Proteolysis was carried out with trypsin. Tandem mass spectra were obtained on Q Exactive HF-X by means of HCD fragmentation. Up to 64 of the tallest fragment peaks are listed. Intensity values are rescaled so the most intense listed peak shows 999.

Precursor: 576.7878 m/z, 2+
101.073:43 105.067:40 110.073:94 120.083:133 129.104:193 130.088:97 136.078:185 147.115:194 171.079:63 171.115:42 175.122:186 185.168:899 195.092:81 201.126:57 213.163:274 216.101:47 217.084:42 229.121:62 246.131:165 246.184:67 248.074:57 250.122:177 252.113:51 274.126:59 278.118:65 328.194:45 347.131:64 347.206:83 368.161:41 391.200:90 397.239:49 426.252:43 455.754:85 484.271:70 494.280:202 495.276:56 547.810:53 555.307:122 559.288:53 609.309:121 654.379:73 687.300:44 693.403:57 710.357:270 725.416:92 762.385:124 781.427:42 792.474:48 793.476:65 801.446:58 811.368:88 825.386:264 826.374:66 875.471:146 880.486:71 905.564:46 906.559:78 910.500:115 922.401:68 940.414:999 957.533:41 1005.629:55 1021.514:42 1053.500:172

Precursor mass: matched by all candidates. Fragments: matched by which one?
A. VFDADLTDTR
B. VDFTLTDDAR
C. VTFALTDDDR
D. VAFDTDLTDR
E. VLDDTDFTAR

Best fit: E
How many b and y ions does each candidate match? 3 for A, 2 for B, 3 for C, 4 for D and 9 for E.

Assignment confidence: 99%
Ions assigned: 175.122 y1; 347.206 y3; 494.280 y4; 609.309 y5; 710.357 y6; 825.386 y7; 940.414 y8; 1053.500 y9; 213.163 b2; 328.194 b3; 922.401 y8-H2O; 185.168 a2; 201.126 int LD-CO; 217.084 int DT; 229.121 int LD; 120.083 F immonium
Likely co-fragmented peptide: QSSTTEAIGQAVAHTAR [z=3] - 216.101 b2; 484.271 y4; 555.307 y5; 654.379 y6; 725.416 y7; 910.500 y9